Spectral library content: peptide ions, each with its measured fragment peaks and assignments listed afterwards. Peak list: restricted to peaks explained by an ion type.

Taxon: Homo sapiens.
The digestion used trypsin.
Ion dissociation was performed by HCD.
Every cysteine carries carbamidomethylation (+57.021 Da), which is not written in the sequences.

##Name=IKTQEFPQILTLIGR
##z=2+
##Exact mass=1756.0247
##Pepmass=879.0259
ProductMz,norm. int.,ion
120.082,2,imm. F
175.120,4,y1
215.115,2,y2-NH3
226.120,2,int. PQ
230.116,11,int. TQ
232.143,11,y2
242.188,18,b2
343.236,4,b3
345.227,4,y3
359.159,10,int. TQE
454.269,2,b4-NH3
458.314,3,y4
505.822,2,y9²⁺
506.226,4,int. TQEF
559.361,12,y5
600.340,3,b5
672.446,10,y6
747.407,12,b6
785.538,3,y7
822.486,8,y14²⁺
822.989,14,y14²⁺ isotope
913.598,3,y8
1010.641,100,y9
1157.716,39,y10
1286.756,24,y11
1414.810,15,y12
1497.860,8,y13-H2O
1515.865,31,y13
END
Est. probability: 99%

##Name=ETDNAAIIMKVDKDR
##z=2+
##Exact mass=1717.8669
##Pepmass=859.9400
ProductMz,norm. int.,ion
102.056,15,a1
112.088,10,imm. R-NH3
115.087,10,int. AA-CO
143.082,9,int. AA
158.093,11,y1-NH3
175.120,84,y1
186.088,12,int. NA
202.083,8,int. DN-CO
203.103,9,a2
213.087,19,b2-H2O
230.078,22,int. DN
257.124,10,int. NAA
290.147,9,y2
301.116,18,int. DNA
328.115,11,b3-H2O
372.151,10,int. DNAA
402.164,9,int. TDNA
418.242,72,y3
442.157,19,b4-H2O
443.147,11,b4-NH3
513.195,57,b5-H2O
531.207,17,b5
533.271,22,y4
584.229,22,b6-H2O
585.222,21,b6-NH3
602.245,17,b6
632.338,27,y5
698.306,8,b7-NH3
760.431,34,y6
891.474,68,y7
1004.559,100,y8
1117.643,67,y9
1188.683,43,y10
1259.711,10,y11
END
Est. probability: 99%

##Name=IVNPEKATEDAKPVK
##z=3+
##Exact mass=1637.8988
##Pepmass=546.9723
ProductMz,norm. int.,ion
102.055,10,imm. E
129.102,29,y1-H2O
147.112,17,y1
159.076,15,int. DA-CO
185.164,100,a2
187.071,15,int. DA
197.128,9,int. PV
199.107,7,int. PE-CO
212.102,8,int. NP
213.159,46,b2
214.117,8,int. VN
227.100,10,int. PE
327.204,10,b3
341.145,7,int. NPE
343.232,35,y3
426.235,7,int. PEKA
648.344,7,y12-NH3²⁺
656.856,56,y12²⁺
704.868,7,y13-H2O²⁺
705.363,15,y13-NH3²⁺
713.876,55,y13²⁺
763.420,21,y14²⁺
887.486,11,y8
958.517,21,y9
1086.613,10,y10
END
Est. probability: 99%